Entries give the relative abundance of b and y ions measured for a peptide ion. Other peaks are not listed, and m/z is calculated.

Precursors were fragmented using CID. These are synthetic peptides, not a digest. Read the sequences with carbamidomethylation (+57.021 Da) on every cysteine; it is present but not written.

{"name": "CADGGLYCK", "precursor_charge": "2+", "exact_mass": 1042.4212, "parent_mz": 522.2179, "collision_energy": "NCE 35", "masses": [232.075,292.149,307.143,347.102,404.123,406.684,461.145,470.207,574.229,583.291,640.312,697.334,737.292,812.361,883.398,897.323], "heights": [0.24,0.14,0.18,0.22,0.06,0.02,0.02,0.33,0.06,0.10,0.14,0.43,0.06,1.00,0.06,0.10], "label": ["b2","y4^2","y2","b3","b4","y7^2","b5","y3","b6","y4","y5","y6","b7","y7","y8","b8"]}

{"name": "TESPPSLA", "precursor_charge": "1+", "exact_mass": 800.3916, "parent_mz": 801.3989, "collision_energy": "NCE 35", "masses": [387.224,484.277,512.235,571.309,599.267,712.351], "heights": [0.03,0.93,0.02,0.60,0.09,1.00], "label": ["y4","y5","b5","y6","b6","b7"]}

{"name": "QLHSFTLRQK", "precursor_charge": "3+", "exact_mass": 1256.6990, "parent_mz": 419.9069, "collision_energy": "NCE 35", "masses": [414.224,440.256,508.785,556.304], "heights": [1.00,0.02,0.04,0.02], "label": ["b7^2","y7^2","y8^2","b9^2"]}

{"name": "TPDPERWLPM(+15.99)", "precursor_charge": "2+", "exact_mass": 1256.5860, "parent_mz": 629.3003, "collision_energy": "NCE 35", "masses": [199.108,263.106,314.135,376.190,472.737,498.251,530.250,540.230,546.777,562.269,578.776,696.331,718.370,882.410,944.466,995.495,1059.493,1092.547], "heights": [0.08,0.68,0.10,0.03,0.07,0.05,0.04,0.02,0.10,0.01,0.07,0.02,0.02,0.05,0.22,1.00,0.04,0.03], "label": ["b2","y2","b3","y3","y7^2","b8^2","y8^2","b5","b9^2","y4","y9^2","b6","y5","b7","y7","b8","y8","b9"]}

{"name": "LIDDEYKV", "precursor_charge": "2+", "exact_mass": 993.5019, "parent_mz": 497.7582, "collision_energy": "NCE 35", "masses": [227.175,246.181,269.647,342.202,384.674,409.245,439.219,441.216,457.229,538.287,586.272,653.314,749.335,768.341,877.430,881.425], "heights": [0.22,0.04,0.04,0.06,0.04,0.07,0.24,0.07,0.04,0.04,0.04,0.09,0.13,1.00,0.19,0.07], "label": ["b2","y2","y4^2","b3","y6^2","y3","b7^2","y7^2","b4","y4","b5","y5","b6","y6","b7","y7"]}

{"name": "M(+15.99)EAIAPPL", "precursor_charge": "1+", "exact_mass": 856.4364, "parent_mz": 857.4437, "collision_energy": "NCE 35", "masses": [326.207,348.122,397.245,461.206,510.329,532.244,581.366,629.296,726.349], "heights": [1.00,0.07,0.11,0.06,0.02,0.37,0.02,0.07,0.10], "label": ["y3","b3","y4","b4","y5","b5","y6","b6","b7"]}

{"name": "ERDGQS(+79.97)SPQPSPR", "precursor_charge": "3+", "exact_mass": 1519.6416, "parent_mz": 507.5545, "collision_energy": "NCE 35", "masses": [228.632,272.172,341.188,384.704,456.257,458.199,469.174,533.203,560.743,581.730,584.315,586.258,681.368,696.307], "heights": [0.03,0.01,0.15,0.01,0.17,0.05,1.00,0.08,0.01,0.01,0.02,0.02,0.03,0.01], "label": ["y4^2","y2","y6^2","y7^2","y4","b4","b8^2","b9^2","y10^2","b10^2","y5","b5","y6","y12^2"]}

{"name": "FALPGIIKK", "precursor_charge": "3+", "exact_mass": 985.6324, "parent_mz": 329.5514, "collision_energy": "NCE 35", "masses": [147.113,194.650,219.113,251.192,275.208,384.771,388.292,420.771,486.271,501.376,558.397,599.355,655.450], "heights": [0.02,0.02,0.18,0.02,0.02,1.00,0.07,0.29,0.05,0.01,0.03,0.01,0.06], "label": ["y1","y3^2","b2","y4^2","y2","y7^2","y3","b8^2","b5","y4","y5","b6","y6"]}

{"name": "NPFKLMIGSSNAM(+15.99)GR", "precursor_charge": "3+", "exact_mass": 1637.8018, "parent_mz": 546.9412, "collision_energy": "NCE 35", "masses": [175.119,212.103,225.610,232.140,244.137,282.632,326.148,359.171,366.199,369.664,379.176,398.174,422.741,450.213,451.252,454.716,487.266,494.768,520.237,538.284,564.256,576.779,595.305,600.350,630.824,640.826,651.288,704.342,714.360,731.391,732.852,738.320,762.887,795.341,844.475,901.496,908.425,988.528], "heights": [0.03,0.09,0.03,0.19,0.06,0.09,0.22,0.12,0.06,0.25,0.47,0.34,0.56,0.84,0.34,0.41,0.09,0.28,0.66,0.72,0.88,0.12,0.19,0.06,0.28,0.34,0.59,0.19,1.00,0.50,0.19,0.34,0.16,0.75,0.44,0.25,0.06,0.09], "label": ["y1","b2","y4^2","y2","b4^2","y5^2","y6^2","b3","b6^2","y7^2","y3","y8^2","b7^2","y4","b8^2","y9^2","b4","b9^2","y10^2","b10^2","y5","y11^2","b11^2","b5","b12^2","y12^2","y6","b13^2","y13^2","b6","b14^2","y7","y14^2","y8","b7","b8","y9","b9"]}

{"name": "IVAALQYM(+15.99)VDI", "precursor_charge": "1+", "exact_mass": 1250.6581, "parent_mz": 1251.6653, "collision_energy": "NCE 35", "masses": [468.318,493.233,596.377,656.296,759.440,784.355,897.439,906.475,968.476,1005.544,1039.513,1120.571,1138.581], "heights": [0.03,0.03,0.08,0.05,0.18,0.10,0.09,0.42,0.08,1.00,0.13,0.59,0.02], "label": ["b5","y4","b6","y5","b7","y6","y7","b8","y8","b9","y9","b10","y10"]}